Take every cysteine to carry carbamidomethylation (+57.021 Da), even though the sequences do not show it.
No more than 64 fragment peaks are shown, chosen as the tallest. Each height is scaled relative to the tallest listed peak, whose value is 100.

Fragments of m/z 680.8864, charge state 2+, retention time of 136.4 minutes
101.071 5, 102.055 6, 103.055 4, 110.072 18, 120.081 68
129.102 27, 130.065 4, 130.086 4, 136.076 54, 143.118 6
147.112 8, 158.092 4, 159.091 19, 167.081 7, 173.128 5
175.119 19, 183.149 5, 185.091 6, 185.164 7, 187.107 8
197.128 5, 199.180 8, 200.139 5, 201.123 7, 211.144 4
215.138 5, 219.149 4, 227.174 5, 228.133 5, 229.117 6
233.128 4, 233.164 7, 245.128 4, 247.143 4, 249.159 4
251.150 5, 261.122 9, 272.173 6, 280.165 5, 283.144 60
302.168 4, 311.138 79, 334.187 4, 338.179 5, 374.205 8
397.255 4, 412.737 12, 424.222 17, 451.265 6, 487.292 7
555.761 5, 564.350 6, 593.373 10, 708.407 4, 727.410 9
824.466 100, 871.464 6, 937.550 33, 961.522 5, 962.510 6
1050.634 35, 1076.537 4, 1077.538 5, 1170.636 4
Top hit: YFILPYIIYR (99%)
PTMs: none | Chemical formula: C71H101N13O14 | Theoretical neutral mass: 1359.7591 Da | Precursor neutral mass: 1359.758 Da | Order not fixed by the main ion series: Y1-F2
Peak labels: 120.081 imm. F, 136.076 imm. Y, 158.092 y1-NH3, 175.119 y1, 183.149 LP-CO internal, 199.180 IL-CO internal, 211.144 LP internal, 227.174 IL internal, 233.128 PY-CO internal, 261.122 PY internal, 283.144 a2, 311.138 b2, 338.179 y2, 374.205 LPY internal, 412.737 y6^2+, 424.222 b3, 451.265 y3, 487.292 ILPY internal, 564.350 y4, 727.410 y5, 824.466 y6, 937.550 y7, 1050.634 y8

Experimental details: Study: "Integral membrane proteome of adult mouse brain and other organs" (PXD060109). The origin of the sample is Mus musculus. Sample details: genotype: wild type; material: intestine; extract: integral membrane fraction (carbonate-extracted); time: adult. Proteolysis was carried out with trypsin.